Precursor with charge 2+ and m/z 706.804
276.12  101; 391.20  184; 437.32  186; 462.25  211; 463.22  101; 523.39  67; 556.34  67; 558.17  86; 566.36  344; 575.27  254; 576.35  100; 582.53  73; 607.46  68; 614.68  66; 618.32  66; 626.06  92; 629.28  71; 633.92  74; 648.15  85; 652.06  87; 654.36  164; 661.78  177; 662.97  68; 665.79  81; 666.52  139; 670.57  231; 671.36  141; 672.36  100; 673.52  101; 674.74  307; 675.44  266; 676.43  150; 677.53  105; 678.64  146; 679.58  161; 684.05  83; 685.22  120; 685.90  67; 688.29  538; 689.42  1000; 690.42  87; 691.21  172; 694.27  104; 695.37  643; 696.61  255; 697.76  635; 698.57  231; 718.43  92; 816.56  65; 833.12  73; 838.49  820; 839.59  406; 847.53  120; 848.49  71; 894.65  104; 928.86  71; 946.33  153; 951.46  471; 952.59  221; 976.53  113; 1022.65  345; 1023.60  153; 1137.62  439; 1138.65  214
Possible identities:
1. M[Oxidation]QDALE[Methyl]EEFDR - probable
Modifications: oxidation on M1 and methylation on E6 | Elemental formula: C58H89N15O24S | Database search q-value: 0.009 | Measured neutral mass: 1411.593 Da | Order not shown by the fragments: M1-Q2, F9-R11
Interpreted peaks: 437.32 is y(3), 566.36 is y(4), 695.37 is y(5), 838.49 is y(6), 951.46 is y(7), 1022.65 is y(8), 1137.62 is y(9), 276.12 is b(2), 391.20 is b(3), 462.25 is b(4), 575.27 is b(5), 718.43 is b(6), 847.53 is b(7), 976.53 is b(8), 697.76 is parent-18^2+, 576.35 is b(5) isotope, 839.59 is y(6) isotope, 848.49 is b(7) isotope, 952.59 is y(7) isotope, 1023.60 is y(8) isotope, 1138.65 is y(9) isotope

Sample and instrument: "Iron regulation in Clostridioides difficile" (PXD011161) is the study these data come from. Sample from Clostridioides difficile 050-P50-2011. Sample details: material: cells (cytoplasmic proteome); genotype: wild type; treatment: high iron; dose: 15 µM iron; time: exponential growth phase; medium: Clostridium difficile minimal medium (CDMM). Proteins were cut into peptides with trypsin. Precursors were fragmented using CID; instrument: LTQ Orbitrap Elite. MS2 resolution: low (0.5 m/z tolerance).